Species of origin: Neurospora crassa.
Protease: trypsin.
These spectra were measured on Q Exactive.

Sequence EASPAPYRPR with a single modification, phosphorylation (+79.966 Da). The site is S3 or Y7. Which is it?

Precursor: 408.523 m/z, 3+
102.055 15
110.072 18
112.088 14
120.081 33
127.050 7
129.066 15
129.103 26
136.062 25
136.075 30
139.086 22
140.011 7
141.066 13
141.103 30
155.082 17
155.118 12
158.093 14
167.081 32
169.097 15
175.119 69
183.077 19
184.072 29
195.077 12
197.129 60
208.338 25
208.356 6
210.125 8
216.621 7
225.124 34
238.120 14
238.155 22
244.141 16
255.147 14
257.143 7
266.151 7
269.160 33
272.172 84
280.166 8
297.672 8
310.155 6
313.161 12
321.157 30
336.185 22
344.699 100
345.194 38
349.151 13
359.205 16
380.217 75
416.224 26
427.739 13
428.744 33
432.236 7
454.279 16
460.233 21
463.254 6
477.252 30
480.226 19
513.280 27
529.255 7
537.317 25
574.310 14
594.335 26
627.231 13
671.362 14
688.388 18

Evidence: y5^2+ at 344.699, y6^2+ at 380.217 and y7^2+ at 428.744. Fits S3. Does not fit Y7. The modification resides on S3; written in full, EAS(ph)PAPYRPR.

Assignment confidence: 99%
Fragment annotation:
ion	m/z
y5^2+	344.699
y2	272.172
y6^2+	380.217
y1	175.119
y7^2+	428.744
immonium Y	136.075
y5-17^2+	336.185
b2-18	183.077
y5	688.388
a1	102.055
immonium R-17	112.088
y2-17	255.147
y1-17	158.093
y5-17	671.362
y4-17	574.310
internal PAP	266.151
y8-98^2+	463.254